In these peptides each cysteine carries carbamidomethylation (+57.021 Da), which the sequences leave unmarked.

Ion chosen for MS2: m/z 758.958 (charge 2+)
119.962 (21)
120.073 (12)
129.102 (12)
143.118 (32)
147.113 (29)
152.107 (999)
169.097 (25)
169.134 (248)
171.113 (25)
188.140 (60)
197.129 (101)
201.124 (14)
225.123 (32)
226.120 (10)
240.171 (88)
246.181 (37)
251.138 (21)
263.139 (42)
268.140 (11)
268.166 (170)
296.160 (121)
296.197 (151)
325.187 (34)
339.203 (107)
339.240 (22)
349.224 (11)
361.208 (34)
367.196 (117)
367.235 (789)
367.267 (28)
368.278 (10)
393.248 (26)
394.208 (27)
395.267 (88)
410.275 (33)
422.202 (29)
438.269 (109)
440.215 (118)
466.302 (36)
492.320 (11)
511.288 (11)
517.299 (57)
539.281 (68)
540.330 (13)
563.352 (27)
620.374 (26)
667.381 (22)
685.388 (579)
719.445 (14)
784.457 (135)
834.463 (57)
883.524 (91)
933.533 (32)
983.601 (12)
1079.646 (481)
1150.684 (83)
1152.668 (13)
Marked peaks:
147.113: y1 +K
246.181: y2 +V
361.208: y3 +D
517.299: y5 +GV
685.388: y7 +PA
784.457: y8 +V
883.524: y9 +V
1079.646: y11 +PV
540.330: y11^2
1150.684: y12 +A
171.113: b2 +VA
367.235: b3 +K[Crotonyl]
438.269: b4 +A
129.102: y1-H2O
667.381: y7-H2O
349.224: b3-H2O
983.601: b10-NH3
143.118: a2
339.240: a3
410.275: a4
169.097: internal AP
169.134: internal PV-CO
197.129: internal PV
226.120: internal PAG
240.171: internal AK[Crotonyl]-CO
268.166: internal AK[Crotonyl]
296.197: internal PVV
325.187: internal VPAG
339.203: internal AK[Crotonyl]A
395.267: internal PVVV
440.215: internal PAGVD
492.320: internal PVVVP
539.281: internal PAGVDV
563.352: internal PVVVPA
Top hit: VAK[Crotonyl]APVVVPAGVDVK
Estimated probability: 99%
Modifications: crotonylation on K3; Chemical formula: C71H121N17O19; Explained intensity: 69%; Bonds covered: 10 of 14; Source protein: Large ribosomal subunit protein uL6 (rplF, P0AG57); Position in protein: 4-18

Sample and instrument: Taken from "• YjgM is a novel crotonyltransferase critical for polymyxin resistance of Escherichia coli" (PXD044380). Derived from Escherichia coli. Recorded for this sample: material: whole-cell protein; genotype: wild type; extract: crotonyl-lysine peptide enrichment. enzyme=trypsin. MS2 spectra: HCD, acquired on Q Exactive.